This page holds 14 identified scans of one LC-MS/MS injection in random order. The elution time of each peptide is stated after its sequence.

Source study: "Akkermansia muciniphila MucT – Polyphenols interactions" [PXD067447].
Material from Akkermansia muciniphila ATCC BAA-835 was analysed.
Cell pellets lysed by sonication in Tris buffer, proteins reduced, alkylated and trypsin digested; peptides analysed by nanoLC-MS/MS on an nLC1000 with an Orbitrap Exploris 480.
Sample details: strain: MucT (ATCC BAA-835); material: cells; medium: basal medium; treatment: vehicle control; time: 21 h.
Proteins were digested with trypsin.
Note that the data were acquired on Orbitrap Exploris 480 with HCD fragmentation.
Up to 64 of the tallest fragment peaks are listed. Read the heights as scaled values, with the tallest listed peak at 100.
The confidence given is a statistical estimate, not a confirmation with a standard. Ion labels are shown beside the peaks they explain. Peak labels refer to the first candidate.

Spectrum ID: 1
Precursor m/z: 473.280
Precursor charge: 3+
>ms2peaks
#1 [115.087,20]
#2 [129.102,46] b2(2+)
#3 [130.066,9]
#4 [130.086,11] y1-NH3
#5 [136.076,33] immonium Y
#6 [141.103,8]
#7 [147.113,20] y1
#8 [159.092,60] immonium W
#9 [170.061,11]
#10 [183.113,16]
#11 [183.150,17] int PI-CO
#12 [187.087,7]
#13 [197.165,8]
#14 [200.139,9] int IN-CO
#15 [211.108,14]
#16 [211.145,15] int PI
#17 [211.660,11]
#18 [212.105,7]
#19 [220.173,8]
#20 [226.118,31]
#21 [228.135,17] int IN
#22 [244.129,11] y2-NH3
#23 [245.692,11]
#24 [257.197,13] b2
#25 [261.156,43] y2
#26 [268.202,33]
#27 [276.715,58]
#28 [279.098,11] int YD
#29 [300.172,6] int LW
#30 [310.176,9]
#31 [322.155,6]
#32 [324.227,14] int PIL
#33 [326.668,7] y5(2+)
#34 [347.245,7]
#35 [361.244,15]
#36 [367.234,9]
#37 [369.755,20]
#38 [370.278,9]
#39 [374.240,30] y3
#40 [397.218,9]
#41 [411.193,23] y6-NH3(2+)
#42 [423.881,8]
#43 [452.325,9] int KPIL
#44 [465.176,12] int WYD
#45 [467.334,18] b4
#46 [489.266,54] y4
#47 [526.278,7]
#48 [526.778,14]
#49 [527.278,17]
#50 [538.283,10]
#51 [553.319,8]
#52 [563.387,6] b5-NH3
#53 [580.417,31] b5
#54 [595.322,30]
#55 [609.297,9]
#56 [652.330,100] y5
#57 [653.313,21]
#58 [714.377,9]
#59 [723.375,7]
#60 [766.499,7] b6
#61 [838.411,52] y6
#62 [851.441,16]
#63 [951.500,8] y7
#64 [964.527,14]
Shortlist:
1. KKPILWYDINK, 99%
RT (min): 24.5

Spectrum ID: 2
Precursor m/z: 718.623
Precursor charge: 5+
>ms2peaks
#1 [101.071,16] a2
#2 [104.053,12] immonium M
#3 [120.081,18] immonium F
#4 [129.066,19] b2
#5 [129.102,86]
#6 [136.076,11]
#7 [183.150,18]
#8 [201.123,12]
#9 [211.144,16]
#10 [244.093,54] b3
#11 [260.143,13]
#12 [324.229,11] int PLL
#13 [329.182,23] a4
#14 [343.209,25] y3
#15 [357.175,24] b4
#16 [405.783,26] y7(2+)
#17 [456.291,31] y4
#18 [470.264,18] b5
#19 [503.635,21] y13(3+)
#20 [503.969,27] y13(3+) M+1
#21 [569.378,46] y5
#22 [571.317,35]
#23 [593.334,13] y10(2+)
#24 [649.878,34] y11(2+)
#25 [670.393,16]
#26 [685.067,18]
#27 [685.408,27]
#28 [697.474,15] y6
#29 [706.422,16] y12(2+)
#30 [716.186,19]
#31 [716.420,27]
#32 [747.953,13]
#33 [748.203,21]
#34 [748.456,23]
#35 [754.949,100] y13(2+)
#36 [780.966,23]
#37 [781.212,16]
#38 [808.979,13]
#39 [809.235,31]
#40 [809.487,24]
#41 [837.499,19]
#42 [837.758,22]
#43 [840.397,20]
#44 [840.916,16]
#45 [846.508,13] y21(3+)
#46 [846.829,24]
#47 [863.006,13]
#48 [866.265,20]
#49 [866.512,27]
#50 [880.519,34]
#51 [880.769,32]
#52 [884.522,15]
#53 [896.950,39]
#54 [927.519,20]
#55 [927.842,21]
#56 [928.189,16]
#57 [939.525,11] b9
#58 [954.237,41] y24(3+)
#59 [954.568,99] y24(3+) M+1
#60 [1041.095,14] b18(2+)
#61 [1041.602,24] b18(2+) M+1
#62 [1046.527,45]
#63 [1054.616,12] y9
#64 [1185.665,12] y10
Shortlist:
1. AGDLLMKPLLENLRKQLFPLLMEDLKILPAR, 99%
RT (min): 55.9

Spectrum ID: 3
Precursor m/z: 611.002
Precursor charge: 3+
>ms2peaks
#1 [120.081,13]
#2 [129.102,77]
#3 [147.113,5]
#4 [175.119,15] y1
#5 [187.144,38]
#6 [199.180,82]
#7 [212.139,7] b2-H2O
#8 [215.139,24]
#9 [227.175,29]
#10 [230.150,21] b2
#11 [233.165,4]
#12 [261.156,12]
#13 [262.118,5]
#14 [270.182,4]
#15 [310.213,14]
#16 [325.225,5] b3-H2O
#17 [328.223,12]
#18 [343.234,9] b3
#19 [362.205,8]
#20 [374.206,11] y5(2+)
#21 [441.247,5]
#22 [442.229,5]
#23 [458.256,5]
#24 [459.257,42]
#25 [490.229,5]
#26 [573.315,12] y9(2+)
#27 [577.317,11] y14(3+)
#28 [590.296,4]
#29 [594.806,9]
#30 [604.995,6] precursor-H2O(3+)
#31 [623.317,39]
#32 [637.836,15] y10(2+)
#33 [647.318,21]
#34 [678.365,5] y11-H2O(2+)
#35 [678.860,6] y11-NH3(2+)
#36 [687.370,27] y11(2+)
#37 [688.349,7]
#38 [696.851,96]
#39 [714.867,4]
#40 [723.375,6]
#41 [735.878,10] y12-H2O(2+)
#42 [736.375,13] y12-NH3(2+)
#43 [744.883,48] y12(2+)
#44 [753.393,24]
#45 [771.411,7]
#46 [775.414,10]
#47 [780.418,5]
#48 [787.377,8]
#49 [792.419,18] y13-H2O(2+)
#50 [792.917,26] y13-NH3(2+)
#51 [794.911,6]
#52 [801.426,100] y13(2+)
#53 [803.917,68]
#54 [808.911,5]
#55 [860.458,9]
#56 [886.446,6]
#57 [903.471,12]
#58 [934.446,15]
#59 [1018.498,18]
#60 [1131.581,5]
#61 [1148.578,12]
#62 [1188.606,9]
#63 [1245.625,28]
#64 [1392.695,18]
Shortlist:
1. TKLDVEGILDEMRRR, 99%
RT (min): 33.7

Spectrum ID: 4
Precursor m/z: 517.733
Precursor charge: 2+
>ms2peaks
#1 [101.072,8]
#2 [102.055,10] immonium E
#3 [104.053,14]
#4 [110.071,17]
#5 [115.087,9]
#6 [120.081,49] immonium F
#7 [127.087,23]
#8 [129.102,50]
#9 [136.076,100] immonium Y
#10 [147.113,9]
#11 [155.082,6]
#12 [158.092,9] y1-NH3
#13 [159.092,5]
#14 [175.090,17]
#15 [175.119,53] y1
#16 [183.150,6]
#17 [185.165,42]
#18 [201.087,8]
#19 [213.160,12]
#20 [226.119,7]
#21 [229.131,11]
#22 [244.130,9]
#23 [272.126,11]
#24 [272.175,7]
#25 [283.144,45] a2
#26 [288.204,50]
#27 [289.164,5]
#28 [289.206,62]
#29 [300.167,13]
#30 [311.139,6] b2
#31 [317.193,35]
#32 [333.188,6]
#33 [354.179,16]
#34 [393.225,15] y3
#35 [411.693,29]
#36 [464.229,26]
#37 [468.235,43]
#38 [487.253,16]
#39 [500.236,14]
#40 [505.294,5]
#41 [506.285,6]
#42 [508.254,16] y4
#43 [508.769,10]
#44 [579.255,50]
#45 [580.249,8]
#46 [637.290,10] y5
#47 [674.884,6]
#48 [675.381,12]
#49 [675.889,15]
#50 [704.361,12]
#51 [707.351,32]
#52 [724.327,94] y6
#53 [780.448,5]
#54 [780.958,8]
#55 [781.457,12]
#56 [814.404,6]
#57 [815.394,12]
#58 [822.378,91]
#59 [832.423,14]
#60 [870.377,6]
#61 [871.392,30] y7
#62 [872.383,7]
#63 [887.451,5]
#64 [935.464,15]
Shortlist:
1. YFSEDAFR, 99%
RT (min): 25.8

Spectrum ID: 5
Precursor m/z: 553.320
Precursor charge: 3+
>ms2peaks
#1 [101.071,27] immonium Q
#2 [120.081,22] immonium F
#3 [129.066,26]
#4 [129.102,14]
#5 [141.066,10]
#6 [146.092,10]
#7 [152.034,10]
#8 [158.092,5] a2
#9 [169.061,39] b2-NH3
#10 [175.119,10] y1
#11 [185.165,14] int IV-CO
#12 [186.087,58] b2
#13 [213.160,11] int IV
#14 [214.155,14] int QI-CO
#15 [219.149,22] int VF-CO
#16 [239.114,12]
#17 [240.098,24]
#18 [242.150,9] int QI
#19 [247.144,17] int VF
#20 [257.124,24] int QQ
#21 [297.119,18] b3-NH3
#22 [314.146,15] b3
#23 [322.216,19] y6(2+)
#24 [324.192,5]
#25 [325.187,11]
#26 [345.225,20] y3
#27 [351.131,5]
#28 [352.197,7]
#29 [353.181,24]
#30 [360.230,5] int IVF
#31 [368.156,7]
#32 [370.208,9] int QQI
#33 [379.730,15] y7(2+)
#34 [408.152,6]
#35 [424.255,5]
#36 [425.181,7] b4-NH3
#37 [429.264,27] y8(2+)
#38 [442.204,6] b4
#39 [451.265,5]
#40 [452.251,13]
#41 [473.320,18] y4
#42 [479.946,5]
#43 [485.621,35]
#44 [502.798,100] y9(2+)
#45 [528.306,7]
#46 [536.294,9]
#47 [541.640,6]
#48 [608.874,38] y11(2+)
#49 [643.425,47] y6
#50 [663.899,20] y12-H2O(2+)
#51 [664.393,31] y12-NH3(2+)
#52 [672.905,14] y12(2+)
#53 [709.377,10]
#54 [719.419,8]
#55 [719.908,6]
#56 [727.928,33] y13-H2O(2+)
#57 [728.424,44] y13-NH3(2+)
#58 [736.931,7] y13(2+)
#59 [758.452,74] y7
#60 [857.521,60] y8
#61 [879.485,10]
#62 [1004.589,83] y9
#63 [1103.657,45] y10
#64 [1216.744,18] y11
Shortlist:
1. GQQQIVFVDGLKGLR, 99%
RT (min): 31.7

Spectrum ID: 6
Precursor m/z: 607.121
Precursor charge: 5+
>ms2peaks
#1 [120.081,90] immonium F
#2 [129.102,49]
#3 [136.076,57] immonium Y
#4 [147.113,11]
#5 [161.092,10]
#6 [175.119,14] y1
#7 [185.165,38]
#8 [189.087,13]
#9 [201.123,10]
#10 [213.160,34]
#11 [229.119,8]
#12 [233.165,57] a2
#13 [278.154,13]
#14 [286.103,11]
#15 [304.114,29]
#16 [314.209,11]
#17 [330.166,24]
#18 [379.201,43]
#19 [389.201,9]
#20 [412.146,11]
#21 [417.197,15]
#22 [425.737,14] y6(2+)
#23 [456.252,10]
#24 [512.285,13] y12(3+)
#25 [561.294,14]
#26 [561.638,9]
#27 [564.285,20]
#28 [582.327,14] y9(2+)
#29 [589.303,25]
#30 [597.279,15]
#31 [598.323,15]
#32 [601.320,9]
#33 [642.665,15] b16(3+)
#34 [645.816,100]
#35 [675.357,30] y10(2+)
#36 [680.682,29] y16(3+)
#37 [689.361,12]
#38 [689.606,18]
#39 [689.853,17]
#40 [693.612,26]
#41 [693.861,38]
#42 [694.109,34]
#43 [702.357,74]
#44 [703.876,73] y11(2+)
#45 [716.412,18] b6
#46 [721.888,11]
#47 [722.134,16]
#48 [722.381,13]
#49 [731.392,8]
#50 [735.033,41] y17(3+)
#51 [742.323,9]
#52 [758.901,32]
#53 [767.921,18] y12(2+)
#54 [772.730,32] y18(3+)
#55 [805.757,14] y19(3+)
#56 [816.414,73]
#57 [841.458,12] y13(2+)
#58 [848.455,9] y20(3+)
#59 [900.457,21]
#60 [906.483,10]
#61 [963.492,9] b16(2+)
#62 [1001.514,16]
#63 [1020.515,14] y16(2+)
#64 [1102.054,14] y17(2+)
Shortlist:
1. FINNKVIYNDEFKGWGQKPFQFRR, 99%
RT (min): 29.4

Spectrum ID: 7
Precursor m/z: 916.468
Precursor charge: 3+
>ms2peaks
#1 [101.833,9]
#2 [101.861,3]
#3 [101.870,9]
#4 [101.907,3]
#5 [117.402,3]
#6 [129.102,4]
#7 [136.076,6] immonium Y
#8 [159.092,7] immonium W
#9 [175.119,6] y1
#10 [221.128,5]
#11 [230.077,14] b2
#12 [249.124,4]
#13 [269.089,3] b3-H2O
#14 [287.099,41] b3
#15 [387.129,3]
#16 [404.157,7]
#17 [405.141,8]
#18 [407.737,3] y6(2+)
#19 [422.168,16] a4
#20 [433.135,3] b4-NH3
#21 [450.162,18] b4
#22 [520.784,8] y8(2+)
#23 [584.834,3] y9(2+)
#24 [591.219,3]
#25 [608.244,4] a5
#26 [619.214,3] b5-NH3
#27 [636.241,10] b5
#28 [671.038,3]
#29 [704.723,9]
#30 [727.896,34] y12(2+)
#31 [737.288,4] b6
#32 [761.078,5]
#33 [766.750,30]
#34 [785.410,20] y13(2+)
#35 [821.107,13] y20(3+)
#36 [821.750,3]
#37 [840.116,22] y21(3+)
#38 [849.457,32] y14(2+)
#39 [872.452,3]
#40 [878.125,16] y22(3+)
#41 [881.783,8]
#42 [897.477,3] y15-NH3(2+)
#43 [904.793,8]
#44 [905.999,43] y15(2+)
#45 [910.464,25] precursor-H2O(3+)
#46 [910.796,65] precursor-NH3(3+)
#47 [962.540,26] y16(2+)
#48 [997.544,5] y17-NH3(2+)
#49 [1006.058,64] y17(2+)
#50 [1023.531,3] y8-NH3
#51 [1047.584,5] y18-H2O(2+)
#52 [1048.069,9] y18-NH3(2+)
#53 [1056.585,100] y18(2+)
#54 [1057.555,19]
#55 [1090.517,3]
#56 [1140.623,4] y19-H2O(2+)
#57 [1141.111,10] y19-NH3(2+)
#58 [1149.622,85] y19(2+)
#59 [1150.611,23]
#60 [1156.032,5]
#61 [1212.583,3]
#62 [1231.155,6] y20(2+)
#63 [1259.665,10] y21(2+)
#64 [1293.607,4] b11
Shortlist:
1. DNGYWTSLLKDSQAKPERLNQQR, 99%
RT (min): 29.5

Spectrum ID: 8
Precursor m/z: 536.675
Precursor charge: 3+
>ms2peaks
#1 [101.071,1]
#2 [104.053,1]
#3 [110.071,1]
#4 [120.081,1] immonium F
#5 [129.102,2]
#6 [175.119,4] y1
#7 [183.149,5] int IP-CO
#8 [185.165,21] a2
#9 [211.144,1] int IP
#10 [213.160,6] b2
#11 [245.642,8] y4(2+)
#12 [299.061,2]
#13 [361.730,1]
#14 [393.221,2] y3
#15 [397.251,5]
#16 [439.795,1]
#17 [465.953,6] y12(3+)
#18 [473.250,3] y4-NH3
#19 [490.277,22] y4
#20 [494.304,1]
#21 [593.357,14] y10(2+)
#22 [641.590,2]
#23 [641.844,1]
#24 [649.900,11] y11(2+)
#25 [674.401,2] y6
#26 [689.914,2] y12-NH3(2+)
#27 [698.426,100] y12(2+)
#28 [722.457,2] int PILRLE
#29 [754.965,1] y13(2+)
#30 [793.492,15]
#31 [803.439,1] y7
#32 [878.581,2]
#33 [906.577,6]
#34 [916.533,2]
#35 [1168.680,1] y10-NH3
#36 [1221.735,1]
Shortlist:
1. VIPILRLEAIPFAR, 99%
RT (min): 43.2

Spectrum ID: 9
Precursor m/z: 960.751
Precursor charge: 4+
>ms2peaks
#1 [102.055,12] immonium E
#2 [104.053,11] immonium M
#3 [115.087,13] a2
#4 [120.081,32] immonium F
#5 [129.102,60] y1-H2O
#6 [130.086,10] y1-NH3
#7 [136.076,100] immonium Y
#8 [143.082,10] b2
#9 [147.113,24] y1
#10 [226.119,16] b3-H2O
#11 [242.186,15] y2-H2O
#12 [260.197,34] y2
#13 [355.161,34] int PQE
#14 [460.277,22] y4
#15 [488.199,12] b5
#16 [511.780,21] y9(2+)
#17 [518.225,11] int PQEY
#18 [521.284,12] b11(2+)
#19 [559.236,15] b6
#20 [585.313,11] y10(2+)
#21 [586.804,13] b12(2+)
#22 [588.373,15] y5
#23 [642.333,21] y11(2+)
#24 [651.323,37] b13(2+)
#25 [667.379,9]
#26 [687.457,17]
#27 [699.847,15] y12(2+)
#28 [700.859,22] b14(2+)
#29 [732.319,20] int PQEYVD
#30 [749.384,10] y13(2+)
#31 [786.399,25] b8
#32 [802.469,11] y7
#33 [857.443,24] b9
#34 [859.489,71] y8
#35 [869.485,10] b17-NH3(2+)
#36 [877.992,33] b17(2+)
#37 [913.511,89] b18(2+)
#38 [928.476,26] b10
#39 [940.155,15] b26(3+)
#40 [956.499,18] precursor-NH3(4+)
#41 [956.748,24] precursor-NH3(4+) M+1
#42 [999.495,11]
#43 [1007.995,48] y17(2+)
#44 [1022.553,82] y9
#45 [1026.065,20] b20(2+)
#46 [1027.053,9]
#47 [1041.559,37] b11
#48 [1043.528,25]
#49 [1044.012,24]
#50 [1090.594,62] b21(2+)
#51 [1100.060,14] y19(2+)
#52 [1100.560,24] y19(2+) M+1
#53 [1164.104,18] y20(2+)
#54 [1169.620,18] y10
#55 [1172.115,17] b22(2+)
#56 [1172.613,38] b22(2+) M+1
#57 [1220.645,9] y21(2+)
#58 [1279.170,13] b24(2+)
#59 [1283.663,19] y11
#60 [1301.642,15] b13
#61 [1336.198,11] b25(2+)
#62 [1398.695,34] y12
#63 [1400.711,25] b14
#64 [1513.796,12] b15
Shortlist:
1. AATDEAKVAALMEVLKLAPQEYVDNFYGDVKAEIK, 99%
RT (min): 53.5

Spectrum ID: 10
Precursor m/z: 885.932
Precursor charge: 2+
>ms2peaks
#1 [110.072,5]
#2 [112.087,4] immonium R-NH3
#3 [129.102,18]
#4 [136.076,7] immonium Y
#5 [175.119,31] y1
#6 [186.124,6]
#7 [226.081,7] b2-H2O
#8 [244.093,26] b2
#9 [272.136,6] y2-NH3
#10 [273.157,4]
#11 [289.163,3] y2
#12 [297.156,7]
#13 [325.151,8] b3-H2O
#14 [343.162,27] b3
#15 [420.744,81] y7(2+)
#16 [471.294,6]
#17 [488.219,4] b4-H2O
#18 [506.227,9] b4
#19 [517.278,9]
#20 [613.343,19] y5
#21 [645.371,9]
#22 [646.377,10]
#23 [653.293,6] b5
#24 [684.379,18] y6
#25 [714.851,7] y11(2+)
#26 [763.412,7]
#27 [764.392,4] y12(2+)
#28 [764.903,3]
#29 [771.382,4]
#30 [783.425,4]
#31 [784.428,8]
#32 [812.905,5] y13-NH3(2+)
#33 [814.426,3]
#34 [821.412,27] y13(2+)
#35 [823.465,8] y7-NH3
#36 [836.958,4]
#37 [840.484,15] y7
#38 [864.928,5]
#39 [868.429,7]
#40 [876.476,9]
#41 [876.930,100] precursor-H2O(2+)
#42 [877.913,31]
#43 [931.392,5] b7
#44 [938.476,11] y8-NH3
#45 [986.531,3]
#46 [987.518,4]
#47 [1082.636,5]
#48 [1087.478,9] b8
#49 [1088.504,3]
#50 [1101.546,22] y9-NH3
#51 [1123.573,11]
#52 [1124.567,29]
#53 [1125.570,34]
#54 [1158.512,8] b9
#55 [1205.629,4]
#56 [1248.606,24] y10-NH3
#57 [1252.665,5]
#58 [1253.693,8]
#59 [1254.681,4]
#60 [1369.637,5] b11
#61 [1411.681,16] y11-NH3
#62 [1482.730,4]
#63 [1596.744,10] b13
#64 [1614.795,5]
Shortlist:
1. ENVYFYDRAPNLNR, 99%
RT (min): 26.0

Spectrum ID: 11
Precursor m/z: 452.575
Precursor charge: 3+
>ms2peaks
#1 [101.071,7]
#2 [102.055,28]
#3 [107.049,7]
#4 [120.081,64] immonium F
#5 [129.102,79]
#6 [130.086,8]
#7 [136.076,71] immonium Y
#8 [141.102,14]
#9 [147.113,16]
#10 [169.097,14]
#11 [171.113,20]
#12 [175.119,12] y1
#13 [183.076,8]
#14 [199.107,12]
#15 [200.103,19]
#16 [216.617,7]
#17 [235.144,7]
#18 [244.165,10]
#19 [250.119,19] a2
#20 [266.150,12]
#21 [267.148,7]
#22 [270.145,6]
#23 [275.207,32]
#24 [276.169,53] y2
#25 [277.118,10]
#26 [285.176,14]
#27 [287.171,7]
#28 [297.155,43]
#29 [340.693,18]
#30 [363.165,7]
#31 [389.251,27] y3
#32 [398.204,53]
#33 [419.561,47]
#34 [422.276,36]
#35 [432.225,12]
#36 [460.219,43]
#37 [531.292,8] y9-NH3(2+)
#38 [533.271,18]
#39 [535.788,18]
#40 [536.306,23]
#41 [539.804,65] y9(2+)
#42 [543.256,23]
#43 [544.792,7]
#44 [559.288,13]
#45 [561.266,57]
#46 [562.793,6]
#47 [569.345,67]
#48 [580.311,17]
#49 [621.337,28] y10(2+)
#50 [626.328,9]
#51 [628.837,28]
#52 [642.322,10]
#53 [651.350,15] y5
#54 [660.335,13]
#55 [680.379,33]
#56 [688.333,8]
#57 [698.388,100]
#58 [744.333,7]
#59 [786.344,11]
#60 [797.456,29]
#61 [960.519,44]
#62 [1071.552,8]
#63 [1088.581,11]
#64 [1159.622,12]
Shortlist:
1. NYGRLTDFITR, 99%
Looks chimeric with: TPAQYVEFFKK, charge 3, m/z 453.24; its peaks: 147.113 = y1, 199.107 = b2, 270.145 = b3, 275.207 = y2, 398.204 = b4, 422.276 = y3, 561.266 = b5, 569.345 = y4, 660.335 = b6, 698.388 = y5, 797.456 = y6, 960.519 = y7, 1088.581 = y8, 1159.622 = y9
RT (min): 28.8

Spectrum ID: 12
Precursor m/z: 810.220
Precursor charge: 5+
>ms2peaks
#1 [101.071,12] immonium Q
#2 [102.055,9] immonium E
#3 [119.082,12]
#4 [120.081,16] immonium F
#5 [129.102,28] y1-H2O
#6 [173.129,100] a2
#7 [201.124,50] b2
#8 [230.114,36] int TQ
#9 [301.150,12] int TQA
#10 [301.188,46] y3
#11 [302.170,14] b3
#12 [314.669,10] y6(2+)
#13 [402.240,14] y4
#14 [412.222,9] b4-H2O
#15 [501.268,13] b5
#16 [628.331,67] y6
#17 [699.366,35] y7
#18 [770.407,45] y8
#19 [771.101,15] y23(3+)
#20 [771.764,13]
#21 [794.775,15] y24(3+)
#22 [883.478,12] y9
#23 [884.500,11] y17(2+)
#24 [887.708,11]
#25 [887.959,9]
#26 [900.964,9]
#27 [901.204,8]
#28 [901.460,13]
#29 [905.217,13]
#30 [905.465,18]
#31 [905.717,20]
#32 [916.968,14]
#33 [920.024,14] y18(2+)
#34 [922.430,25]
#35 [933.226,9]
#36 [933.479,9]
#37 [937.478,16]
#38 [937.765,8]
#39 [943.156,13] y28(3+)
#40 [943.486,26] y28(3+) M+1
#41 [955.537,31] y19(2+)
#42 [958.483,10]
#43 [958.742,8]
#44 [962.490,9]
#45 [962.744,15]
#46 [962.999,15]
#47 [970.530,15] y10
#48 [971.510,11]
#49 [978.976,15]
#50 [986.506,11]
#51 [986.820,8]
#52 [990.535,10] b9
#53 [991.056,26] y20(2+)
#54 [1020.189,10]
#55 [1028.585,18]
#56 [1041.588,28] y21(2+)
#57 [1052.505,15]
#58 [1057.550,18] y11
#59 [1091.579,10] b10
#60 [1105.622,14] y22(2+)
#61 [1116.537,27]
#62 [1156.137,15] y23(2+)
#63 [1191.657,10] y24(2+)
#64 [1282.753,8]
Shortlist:
1. SLTQAVDKFTESDNEATQTAAANLKKNLSSLAAPETPGK, 99%
RT (min): 38.5

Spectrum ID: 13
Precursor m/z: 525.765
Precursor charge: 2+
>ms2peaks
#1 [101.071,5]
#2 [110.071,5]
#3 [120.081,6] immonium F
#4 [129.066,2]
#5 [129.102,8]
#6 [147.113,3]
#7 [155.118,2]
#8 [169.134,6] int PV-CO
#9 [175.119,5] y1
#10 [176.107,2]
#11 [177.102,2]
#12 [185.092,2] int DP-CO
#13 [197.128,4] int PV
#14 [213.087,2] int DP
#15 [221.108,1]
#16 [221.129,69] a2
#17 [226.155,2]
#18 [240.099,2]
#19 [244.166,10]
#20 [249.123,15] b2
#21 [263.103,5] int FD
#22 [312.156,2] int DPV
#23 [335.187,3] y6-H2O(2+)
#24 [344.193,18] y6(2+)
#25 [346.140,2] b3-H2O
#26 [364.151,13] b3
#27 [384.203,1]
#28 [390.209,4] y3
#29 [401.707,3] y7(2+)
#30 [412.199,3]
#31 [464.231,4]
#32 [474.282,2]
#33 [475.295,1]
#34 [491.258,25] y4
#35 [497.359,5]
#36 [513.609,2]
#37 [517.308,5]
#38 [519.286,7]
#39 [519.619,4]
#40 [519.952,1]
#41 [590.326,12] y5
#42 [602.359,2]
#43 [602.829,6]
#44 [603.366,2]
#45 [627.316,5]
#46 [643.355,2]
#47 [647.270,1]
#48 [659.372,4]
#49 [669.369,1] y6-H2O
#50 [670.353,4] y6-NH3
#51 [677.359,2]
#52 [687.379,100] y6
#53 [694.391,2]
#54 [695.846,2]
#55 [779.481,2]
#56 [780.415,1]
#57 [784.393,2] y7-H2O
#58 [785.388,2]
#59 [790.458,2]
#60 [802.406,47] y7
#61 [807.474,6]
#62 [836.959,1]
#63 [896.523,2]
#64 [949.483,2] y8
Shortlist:
1. TFDPVTTNR, 99%
RT (min): 17.4

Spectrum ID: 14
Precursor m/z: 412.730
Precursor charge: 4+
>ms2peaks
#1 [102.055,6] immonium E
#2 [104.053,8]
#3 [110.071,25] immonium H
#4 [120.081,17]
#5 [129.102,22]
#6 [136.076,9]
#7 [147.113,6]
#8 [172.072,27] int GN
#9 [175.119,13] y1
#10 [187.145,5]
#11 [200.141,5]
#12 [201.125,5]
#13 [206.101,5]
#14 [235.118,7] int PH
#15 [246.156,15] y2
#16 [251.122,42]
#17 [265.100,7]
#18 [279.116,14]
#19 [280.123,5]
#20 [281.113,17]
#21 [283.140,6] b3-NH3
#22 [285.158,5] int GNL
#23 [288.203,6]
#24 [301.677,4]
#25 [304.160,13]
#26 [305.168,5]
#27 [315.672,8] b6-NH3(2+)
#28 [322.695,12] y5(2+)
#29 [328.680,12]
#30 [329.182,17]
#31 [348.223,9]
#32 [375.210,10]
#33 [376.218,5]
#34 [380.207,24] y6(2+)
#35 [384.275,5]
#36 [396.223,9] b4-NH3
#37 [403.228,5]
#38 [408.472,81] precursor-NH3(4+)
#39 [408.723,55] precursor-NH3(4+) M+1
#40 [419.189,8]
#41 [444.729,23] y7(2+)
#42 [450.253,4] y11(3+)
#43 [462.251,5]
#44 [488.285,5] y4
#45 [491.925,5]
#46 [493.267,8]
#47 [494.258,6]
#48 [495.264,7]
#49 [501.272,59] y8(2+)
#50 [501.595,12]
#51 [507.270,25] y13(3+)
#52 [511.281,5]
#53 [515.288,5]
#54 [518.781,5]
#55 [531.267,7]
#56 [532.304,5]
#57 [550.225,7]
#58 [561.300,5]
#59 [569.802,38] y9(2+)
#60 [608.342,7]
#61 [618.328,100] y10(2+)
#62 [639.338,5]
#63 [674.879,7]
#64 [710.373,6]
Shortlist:
1. KGNLPHIEDRLEAR, 99%
RT (min): 16.6